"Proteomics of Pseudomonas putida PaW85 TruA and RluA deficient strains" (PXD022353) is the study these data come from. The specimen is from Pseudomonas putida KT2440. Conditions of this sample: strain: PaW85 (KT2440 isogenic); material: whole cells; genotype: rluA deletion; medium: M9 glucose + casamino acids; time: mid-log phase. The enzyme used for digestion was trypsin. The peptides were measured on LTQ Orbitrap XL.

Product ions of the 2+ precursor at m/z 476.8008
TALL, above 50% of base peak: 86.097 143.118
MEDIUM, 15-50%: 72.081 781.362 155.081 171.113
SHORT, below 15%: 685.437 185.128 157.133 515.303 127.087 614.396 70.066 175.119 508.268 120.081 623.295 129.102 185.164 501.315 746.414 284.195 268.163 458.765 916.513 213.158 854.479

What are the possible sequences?
GPLALLVNR [99%]

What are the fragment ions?
175.119: y1
501.315: y4
614.396: y5
685.437: y6
155.081: b2
268.163: b3
127.087: a2
157.133: int(LA-CO)
185.128: int(LA)
185.164: int(LV-CO)
213.158: int(LV)
70.066: P immonium
72.081: V immonium
86.097: L/I immonium

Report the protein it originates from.
Tail-specific protease prc (prc, Q88M55), residues 473 to 481.

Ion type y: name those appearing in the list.
y1, y4, y5 and y6.

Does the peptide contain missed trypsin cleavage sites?
No, none.